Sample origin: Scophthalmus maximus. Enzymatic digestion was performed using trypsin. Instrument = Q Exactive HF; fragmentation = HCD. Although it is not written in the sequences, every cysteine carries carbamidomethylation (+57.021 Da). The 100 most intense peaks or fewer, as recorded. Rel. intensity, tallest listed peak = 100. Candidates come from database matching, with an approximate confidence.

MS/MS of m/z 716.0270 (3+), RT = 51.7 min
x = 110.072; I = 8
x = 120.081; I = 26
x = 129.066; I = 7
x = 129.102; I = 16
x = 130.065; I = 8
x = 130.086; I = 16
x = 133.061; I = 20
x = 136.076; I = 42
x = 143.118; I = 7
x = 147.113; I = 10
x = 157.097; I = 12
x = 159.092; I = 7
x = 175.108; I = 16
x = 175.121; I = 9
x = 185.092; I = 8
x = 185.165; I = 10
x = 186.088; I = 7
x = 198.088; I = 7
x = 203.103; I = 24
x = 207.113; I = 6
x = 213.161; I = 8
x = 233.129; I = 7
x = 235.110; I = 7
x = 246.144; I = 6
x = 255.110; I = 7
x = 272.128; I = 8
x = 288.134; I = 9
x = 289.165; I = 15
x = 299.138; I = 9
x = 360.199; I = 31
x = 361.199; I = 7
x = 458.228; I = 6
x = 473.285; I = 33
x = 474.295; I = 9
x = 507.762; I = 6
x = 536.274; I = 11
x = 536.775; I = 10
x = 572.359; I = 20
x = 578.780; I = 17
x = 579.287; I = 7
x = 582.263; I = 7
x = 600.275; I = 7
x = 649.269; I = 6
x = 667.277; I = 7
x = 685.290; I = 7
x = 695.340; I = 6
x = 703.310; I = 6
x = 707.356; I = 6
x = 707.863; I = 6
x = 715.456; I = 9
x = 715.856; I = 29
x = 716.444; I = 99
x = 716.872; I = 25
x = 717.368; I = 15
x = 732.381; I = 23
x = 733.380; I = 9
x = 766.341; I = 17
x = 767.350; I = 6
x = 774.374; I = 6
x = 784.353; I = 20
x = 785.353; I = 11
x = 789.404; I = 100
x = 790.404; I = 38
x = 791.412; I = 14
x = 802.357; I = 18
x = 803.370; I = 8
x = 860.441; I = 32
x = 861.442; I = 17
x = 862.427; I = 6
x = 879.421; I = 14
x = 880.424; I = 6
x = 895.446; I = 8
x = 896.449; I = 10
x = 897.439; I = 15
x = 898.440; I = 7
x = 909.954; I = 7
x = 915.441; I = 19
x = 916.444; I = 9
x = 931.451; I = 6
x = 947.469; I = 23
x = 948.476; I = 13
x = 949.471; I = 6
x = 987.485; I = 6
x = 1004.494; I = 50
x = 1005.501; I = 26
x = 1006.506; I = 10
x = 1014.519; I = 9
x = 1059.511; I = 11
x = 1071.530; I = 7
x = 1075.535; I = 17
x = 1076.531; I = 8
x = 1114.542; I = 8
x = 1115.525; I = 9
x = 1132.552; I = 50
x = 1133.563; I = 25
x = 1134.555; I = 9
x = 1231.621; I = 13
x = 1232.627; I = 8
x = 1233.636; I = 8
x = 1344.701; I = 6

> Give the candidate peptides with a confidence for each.
TTSYSYVIVGAGSAGCVLANR
ID confidence: very strong, 99%
Close rivals: nothing close

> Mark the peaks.
175.121 = y1; 289.165 = y2; 360.199 = y3; 473.285 = y4; 572.359 = y5; 732.381 = y6; 789.404 = y7; 860.441 = y8; 947.469 = y9; 1004.494 = y10; 1075.535 = y11; 1132.552 = y12; 1231.621 = y13; 1344.701 = y14; 203.103 = b2; 802.357 = b7; 915.441 = b8; 1014.519 = b9; 1071.530 = b10; 987.485 = y10-NH3; 1114.542 = y12-H2O; 1115.525 = y12-NH3; 185.092 = b2-H2O; 272.128 = b3-H2O; 685.290 = b6-H2O; 784.353 = b7-H2O; 897.439 = b8-H2O; 175.108 = a2; 129.066 = int. GA; 129.102 = int. VG-CO; 157.097 = int. VG; 185.165 = int. VI-CO; 186.088 = int. AN; 213.161 = int. VI; 136.076 = immonium Y; 361.199 = y3 M+1; 733.380 = y6 M+1; 785.353 = b7-H2O M+1; 790.404 = y7 M+1; 791.412 = y7 M+2; 861.442 = y8 M+1; 898.440 = b8-H2O M+1; 916.444 = b8 M+1; 948.476 = y9 M+1; 949.471 = y9 M+2; 1005.501 = y10 M+1; 1006.506 = y10 M+2; 1076.531 = y11 M+1; 1133.563 = y12 M+1; 1232.627 = y13 M+1; 1233.636 = y13 M+2